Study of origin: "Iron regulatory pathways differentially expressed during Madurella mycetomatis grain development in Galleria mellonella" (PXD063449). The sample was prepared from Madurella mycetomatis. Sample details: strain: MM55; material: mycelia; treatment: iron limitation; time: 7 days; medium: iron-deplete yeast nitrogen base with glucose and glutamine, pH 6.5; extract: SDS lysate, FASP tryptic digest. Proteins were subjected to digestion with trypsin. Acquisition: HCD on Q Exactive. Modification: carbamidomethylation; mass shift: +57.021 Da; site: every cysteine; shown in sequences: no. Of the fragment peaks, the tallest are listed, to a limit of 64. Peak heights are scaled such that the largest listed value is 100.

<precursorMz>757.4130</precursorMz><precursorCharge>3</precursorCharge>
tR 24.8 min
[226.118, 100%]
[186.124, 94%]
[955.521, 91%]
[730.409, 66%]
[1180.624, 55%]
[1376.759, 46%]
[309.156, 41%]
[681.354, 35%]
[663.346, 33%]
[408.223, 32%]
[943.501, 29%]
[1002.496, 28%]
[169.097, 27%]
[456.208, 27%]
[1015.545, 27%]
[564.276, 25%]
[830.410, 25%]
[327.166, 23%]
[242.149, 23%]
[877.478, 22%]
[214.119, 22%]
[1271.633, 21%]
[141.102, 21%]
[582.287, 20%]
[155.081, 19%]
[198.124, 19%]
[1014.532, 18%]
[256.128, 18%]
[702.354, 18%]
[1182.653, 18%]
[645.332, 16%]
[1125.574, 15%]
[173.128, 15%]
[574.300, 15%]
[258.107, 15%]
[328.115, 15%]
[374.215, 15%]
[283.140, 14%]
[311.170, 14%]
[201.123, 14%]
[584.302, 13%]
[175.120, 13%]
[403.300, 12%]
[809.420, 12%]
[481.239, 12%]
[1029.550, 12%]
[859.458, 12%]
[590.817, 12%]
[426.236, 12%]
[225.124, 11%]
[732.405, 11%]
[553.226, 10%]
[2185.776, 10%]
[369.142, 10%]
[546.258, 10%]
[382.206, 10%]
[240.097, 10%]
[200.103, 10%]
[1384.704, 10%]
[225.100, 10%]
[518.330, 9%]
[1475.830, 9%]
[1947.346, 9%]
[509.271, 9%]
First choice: NVPGTPQTVPVPQPQPDDKKK
Estimated confidence: 0.90
PTMs: none; Bonds covered: 9 of 20; From protein: Dolichyl-phosphate-mannose--protein mannosyltransferase (MMYC01_201414, A0A175WBP6); Residues: 24-44; Species: Madurella mycetomatis; Stretches of unproven order: N1-V2, G4-T8, P10-V11, P12-Q13, P14-Q15, P16-D17
Marked peaks: a2+ 186.12; b2+ 214.12; internal PGT 256.13; internal TPQ-H2O 309.16; b3+ 311.17; internal TPQ 327.17; internal PDD 328.12; y3+ 403.30; internal PQTV 426.24; internal PDDK 456.21; internal PGTPQ 481.24; y4+ 518.33; internal PQPDD 553.23; internal PGTPQT 582.29; internal PDDKK 584.30; y10++ 590.82; y6+ 730.41; y17-NH3++ 943.50; y8+ 955.52; y10+ 1180.62; y12+ 1376.76; y13+ 1475.83